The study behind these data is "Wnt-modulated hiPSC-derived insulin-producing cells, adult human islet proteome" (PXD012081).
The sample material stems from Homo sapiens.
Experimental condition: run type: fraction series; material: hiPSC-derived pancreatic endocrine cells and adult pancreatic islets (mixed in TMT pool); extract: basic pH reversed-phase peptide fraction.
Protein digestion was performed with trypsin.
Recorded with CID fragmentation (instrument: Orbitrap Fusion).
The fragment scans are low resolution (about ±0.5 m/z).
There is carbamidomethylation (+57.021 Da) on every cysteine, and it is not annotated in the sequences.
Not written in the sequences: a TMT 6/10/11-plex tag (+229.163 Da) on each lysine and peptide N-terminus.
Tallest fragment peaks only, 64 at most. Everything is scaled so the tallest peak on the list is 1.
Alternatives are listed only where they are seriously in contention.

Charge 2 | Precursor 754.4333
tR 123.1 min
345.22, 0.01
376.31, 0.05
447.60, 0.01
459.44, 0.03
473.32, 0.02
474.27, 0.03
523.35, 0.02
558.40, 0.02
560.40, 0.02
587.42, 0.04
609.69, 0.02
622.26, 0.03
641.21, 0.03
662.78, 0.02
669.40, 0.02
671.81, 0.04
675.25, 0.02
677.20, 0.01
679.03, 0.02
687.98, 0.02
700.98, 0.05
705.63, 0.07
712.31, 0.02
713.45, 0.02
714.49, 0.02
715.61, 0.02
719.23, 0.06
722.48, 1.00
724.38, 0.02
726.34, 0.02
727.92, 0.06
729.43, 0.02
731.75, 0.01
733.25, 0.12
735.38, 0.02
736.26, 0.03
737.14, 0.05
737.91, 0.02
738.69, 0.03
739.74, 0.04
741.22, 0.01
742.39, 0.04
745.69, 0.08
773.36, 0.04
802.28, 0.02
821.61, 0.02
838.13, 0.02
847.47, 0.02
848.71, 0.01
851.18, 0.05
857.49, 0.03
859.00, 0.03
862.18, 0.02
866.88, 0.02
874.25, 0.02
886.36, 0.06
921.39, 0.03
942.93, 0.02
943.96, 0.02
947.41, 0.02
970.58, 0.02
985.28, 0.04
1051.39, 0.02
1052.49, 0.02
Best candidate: DELWLVM(ox)K
Confidence: very likely
Runners-up: none close
Modified residues: oxidation on M7
Calculated monoisotopic mass: 1506.8522 Da
Precursor error: -0.1 ppm
Matched intensity: 12%
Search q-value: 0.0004
Annotated peaks: 376.31 is y1; 474.27 is b2; 523.35 is y2; 587.42 is b3; 622.26 is y3; 735.38 is y4; 773.36 is b4; 886.36 is b5; 921.39 is y5